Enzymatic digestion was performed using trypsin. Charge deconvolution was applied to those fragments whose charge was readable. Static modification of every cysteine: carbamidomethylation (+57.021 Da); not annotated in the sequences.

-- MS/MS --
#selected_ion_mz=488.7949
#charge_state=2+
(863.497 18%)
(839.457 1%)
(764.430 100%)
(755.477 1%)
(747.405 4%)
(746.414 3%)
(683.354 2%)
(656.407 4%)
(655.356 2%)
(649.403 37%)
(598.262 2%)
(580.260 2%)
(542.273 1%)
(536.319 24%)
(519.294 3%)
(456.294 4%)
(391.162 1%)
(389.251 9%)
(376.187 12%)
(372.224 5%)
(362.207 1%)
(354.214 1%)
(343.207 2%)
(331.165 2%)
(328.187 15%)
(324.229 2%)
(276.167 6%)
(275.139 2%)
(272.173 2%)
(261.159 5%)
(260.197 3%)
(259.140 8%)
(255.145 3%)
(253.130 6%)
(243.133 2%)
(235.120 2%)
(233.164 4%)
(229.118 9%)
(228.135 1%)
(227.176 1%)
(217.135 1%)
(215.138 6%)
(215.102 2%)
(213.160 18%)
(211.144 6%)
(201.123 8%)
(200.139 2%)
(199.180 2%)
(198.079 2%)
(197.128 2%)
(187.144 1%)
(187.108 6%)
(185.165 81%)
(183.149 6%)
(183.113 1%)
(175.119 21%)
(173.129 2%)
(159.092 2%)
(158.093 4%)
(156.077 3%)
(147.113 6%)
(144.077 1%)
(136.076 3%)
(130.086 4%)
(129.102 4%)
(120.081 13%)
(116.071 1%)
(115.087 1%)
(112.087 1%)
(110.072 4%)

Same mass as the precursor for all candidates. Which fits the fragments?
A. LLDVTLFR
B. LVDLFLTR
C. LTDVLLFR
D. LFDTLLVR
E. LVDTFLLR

B: LVDLFLTR. Per candidate, the matched b and y ions number 4 for A, 9 for B, 3 for C, 4 for D and 6 for E.

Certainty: secure
Interpreted peaks: imm(R-NH3) at 112.087, imm(F) at 120.081, y1-NH3 at 158.093, y1 at 175.119, a2 at 185.165, int(VD-CO) at 187.108, int(LT-CO) at 187.144, int(LT-H2O) at 197.128, int(DL-CO) at 201.123, b2 at 213.160, int(VD) at 215.102, int(LT) at 215.138, int(DL) at 229.118, int(LF-CO) at 233.164, y2-NH3 at 259.140, int(LF) at 261.159, y2 at 276.167, b3 at 328.187, int(FLT) at 362.207, y3-NH3 at 372.224, int(DLF) at 376.187, y3 at 389.251, y4-NH3 at 519.294, y4 at 536.319, y5 at 649.403, y6-H2O at 746.414, y6-NH3 at 747.405, y6 at 764.430, y7 at 863.497